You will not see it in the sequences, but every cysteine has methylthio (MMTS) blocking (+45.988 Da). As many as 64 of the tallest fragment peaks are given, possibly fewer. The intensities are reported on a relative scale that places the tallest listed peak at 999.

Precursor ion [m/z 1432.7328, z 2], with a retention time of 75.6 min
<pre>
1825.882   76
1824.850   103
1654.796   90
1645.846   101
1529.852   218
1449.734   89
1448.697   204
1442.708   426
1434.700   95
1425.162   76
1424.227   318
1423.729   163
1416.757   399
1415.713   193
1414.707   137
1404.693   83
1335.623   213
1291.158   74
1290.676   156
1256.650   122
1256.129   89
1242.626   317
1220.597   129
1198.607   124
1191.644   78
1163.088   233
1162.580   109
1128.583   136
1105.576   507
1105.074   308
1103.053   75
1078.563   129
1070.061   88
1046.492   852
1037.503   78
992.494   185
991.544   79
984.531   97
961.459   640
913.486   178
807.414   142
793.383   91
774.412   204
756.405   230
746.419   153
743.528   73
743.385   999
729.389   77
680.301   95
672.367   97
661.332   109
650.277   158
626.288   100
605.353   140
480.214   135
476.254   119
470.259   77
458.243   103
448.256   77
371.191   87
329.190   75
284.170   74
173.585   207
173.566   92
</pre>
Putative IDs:
  VADALAN(deam)AAGHLDDLPGALSALSDLHAHK | 0.95
PTMs: deamidation on N7
Formula: C124H198N36O42
Monoisotopic mass: 2863.4464 Da
Precursor mass error: +1.6 ppm
Share of listed intensity explained: 36%
Bonds covered: 14 of 28
Residues the ladder does not order: V1-L5, A8-H11, P16-A18, A21-L22, S23-D24, L25-A27, H28-K29
Peaks accounted for:
- 1105.58: b12
- 1416.76: y14
- 1424.23: parent-NH3^2
- 1105.07: y22^2
- 1163.09: y23^2 iso1
- 756.41: y15-H2O^2
- 1529.85: y15
- 1335.62: b14
- 1448.70: b15
- 992.49: b11
- 1423.73: parent-H2O^2
- 807.41: y7
- 605.35: y5
- 1220.60: b13
- 1078.56: y10
- 1162.58: y23^2
- 793.38: b17-NH3^2
- 371.19: internal ADAL
- 991.54: y9
- 1191.64: y11
- 470.26: b5
- 1291.16: b27^2
- 284.17: y2

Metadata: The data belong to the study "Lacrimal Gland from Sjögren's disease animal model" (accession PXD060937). Taxon: Mus musculus. Protease: trypsin. Mass spectrometer: Orbitrap Fusion ETD. Fragmentation method: HCD.